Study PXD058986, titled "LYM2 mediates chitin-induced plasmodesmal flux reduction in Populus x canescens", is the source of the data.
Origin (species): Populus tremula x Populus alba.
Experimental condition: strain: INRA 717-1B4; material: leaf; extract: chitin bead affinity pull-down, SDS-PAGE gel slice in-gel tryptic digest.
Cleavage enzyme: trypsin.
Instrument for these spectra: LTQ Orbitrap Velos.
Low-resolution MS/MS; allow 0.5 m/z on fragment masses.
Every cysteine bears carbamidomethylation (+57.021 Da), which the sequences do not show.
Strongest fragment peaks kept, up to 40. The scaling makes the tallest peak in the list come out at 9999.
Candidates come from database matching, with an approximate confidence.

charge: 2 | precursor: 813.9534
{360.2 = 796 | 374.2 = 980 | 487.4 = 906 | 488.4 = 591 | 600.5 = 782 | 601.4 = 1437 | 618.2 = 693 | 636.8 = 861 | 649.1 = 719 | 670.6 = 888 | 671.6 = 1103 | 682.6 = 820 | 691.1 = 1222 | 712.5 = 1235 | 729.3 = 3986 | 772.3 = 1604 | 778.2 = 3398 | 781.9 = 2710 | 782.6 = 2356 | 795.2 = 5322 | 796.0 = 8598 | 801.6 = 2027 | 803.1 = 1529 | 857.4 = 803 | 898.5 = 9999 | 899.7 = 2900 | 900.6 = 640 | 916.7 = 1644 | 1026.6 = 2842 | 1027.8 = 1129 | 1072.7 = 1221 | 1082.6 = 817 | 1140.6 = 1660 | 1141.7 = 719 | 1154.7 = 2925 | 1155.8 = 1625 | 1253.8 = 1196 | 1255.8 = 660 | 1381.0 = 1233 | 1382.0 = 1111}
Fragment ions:
374.2  y3
487.4  y4
600.5  y5
801.6  y7
898.5  y8
1026.6  y9
1154.7  y10
1381.0  y12
691.1  y12^2
360.2  b3
601.4  b5
729.3  b6
1140.6  b10
1253.8  b11
712.5  b6-17
899.7  y8 M+1
1141.7  b10 M+1
1155.8  y10 M+1
1382.0  y12 M+1
Sequences that fit:
1. VM(ox)LLQQPSNILAQR, 99%
PTMs: oxidation on M2
Molecular formula: C70H123N21O21S
Error: -0.0 ppm
Explained intensity: 51%
Bond coverage: 9 of 13
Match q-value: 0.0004
Neutral mass: 1625.892 Da